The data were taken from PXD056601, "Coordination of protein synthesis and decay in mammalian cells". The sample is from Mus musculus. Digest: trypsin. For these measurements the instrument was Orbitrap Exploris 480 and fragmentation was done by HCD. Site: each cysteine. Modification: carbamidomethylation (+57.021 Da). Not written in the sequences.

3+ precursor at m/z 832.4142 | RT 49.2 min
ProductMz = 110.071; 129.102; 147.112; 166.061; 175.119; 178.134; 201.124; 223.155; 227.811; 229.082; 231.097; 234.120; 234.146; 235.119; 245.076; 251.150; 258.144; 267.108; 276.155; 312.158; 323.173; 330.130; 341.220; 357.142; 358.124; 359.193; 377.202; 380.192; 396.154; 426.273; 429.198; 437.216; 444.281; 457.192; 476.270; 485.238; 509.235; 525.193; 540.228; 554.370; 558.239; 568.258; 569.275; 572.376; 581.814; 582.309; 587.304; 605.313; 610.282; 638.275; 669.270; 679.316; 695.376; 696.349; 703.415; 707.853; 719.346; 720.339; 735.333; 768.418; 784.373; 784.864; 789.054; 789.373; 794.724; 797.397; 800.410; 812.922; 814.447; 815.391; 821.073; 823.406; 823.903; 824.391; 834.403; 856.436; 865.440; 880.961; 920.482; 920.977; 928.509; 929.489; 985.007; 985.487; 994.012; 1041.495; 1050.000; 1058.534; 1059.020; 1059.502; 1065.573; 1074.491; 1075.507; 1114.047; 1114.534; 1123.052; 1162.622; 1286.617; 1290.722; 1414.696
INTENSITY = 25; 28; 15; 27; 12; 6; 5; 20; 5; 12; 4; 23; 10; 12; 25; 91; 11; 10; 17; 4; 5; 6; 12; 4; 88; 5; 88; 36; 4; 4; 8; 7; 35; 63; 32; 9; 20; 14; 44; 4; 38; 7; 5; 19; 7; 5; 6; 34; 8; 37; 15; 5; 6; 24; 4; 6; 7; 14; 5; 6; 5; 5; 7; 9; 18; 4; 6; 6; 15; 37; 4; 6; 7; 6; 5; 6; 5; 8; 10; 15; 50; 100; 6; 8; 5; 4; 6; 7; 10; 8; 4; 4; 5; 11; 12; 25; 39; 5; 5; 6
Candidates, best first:
1) LHEEEPPQNMKPHPGSDKPLSK (prob. 0.99)
Mods: none | Theoretical neutral mass: 2494.2275 Da | Share of listed intensity explained: 51% | Backbone bonds with an ion: 16 of 21 | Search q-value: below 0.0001 | Protein's organism: Mus musculus | Measured neutral mass: 2494.221 Da | Stretches of unproven order: P7-Q8, P14-D17, P19-L20
Annotation: 929.489 -> y17^2, 251.150 -> b2, 928.509 -> y9, 1162.622 -> y11, 638.275 -> b5, 380.192 -> b3, 444.281 -> y4, 129.102 -> y1-H2O, 110.071 -> H immonium, 1123.052 -> y20^2, 696.349 -> internal PPQNMK, 223.155 -> a2, 509.235 -> b4, 572.376 -> y5, 794.724 -> y21^3, 920.977 -> y17-NH3^2, 147.112 -> y1, 525.193 -> internal HEEE, 235.119 -> internal PH, 1114.534 -> y20-NH3^2, 1114.047 -> y20-H2O^2, 267.108 -> internal HE, 234.146 -> y2, 920.482 -> y17-H2O^2, 485.238 -> internal PGSDK, 610.282 -> a5, 880.961 -> y16^2, 985.487 -> y18-NH3^2, 823.903 -> b14-H2O^2, 1058.534 -> y19^2, 568.258 -> internal PPQNM, 581.814 -> y11^2, 437.216 -> internal PPQN, 1050.000 -> y19-NH3^2, 768.418 -> y14^2, 985.007 -> y18-H2O^2, 824.391 -> b14-NH3^2, 735.333 -> b6, 994.012 -> y18^2, 201.124 -> internal LS, 323.173 -> internal PPQ, 784.373 -> b13^2, 1290.722 -> y12, 426.273 -> y4-H2O, 1065.573 -> y10, 1074.491 -> b9, 396.154 -> internal HEE, 357.142 -> internal PGSD, 554.370 -> y5-H2O